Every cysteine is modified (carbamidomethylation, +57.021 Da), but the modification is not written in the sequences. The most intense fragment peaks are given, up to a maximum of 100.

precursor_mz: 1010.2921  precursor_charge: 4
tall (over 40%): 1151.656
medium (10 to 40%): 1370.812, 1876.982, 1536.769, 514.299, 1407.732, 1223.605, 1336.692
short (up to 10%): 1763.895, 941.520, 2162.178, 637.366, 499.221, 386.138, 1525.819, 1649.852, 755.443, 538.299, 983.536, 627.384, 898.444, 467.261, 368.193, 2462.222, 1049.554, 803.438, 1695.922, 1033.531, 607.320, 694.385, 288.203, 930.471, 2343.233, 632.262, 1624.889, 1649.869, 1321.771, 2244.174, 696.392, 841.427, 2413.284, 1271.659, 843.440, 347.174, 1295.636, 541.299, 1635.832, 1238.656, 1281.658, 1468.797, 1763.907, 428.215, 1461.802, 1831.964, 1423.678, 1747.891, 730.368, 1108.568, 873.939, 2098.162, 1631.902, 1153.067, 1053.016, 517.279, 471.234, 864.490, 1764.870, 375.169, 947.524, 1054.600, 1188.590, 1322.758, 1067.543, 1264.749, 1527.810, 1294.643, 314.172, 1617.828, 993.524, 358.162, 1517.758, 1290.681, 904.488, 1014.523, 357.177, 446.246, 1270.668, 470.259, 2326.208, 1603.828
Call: LQVEHPVTEW[Trp->Kynurenin]IAEINLPAAQVAVGM[Oxidation]GIPLWQIPEIR [tentative]; alternatively LQVEHPVTEW[Trp->Kynurenin]IAEINLPAAQVAVGM[Oxidation]GIPLWQIPELR [tentative]
I/L variants: identical fragment masses.
Observed mass: 4037.139 Da
Matched peaks for the leading candidate: 288.20: y2+, 514.30: y4+, 627.38: y5+, 755.44: y6+, 941.52: y7+, 1054.60: y8+, 1151.66: y9+, 1264.75: y10+, 1321.77: y11+, 1468.80: y12+, 1525.82: y13+, 1624.89: y14+, 1695.92: y15+, 2162.18: y20+, 470.26: b4+, 607.32: b5+, 803.44: b7+, 904.49: b8+, 1033.53: b9+, 1223.61: b10+, 1336.69: b11+, 1407.73: b12+, 1536.77: b13+, 1649.85: b14+, 1763.90: b15+, 1876.98: b16+, 2244.17: b20+, 2343.23: b21+, 873.94: b15-NH3++, 1014.52: b18-NH3++, 1049.55: b19-H2O++, 2326.21: b21-NH3+, 314.17: int. IAE, 357.18: int. QVE, 368.19: int. PAAQ, 375.17: int. AVGM[Oxidation], 428.22: int. AEIN, 467.26: int. PAAQV, 538.30: int. PAAQVA

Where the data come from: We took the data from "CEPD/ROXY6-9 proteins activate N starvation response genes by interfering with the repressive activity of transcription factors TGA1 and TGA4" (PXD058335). The sample was prepared from Arabidopsis thaliana. Proximity labeling (TurboID) was used to identify proteins near the glutaredoxin-like protein ROXY9/CEPD in Arabidopsis roots, to understand how CEPDs activate nitrogen starvation response genes through TGA1/TGA4 transcription factors. Roots from UBQ10:HA2-TurboID-ROXY9 lines (cepd quadruple mutant background) and a UBQ10:HA2-TurboID control line, grown under full-nutrition or full-to-low nitrogen transfer regimes, were biotin-labeled in 4 independent experiments. The sample: strain: Col-0; material: root; treatment: biotin 150 µM, 1 h; extract: streptavidin pull-down of biotinylated proteins. Proteins were subjected to digestion with trypsin. Spectra were acquired on Q Exactive HF. Where isotope peaks gave a fragment's charge, it was converted to its singly charged m/z.